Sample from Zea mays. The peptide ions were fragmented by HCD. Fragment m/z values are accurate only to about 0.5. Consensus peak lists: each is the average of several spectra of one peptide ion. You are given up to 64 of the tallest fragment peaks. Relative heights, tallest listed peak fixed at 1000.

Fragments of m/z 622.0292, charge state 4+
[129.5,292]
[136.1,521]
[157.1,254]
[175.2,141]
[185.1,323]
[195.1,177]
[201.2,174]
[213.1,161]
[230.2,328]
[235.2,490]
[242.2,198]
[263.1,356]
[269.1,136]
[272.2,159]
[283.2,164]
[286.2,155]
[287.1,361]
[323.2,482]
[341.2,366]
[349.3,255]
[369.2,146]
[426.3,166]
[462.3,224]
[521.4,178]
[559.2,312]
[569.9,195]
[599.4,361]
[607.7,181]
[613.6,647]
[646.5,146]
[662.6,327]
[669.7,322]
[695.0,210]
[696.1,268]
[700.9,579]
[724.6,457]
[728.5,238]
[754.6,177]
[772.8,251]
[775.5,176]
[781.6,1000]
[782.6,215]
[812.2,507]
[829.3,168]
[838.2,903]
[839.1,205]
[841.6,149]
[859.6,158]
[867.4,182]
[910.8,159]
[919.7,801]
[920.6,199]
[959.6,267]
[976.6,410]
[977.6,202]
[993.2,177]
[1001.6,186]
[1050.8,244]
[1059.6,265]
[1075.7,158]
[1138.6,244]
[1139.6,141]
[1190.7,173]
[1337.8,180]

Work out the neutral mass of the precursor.
Using (m/z − 1.00728) × 4, the mass is 2484.088 Da.

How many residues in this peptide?
The peptide has 21 residues.

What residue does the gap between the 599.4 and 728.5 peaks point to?
Spacing 129.1 -> glutamate (E), residue mass 129.0.

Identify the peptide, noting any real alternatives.
* DNGVDFYINGHDHC(cam)LEHISSR (confident)

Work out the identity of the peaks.
136.1 (imm(Y)) | 157.1 (y1-H2O) | 175.2 (y1) | 213.1 (b2-NH3) | 230.2 (b2) | 269.1 (b3-H2O) | 287.1 (b3) | 349.3 (y3) | 369.2 (b4-NH3) | 462.3 (y4) | 521.4 (y13+++) | 559.2 (y14+++) | 569.9 (y9++) | 599.4 (y5) | 613.6 (y15+++) | 662.6 (y16+++) | 696.1 (y11++) | 700.9 (y17+++) | 724.6 (y12++) | 728.5 (y6) | 781.6 (y13++) | 838.2 (y14++) | 841.6 (y7) | 919.7 (y15++) | 993.2 (y16++) | 1001.6 (y8) | 1050.8 (y17++) | 1138.6 (y9) | 1139.6 (y9 13C)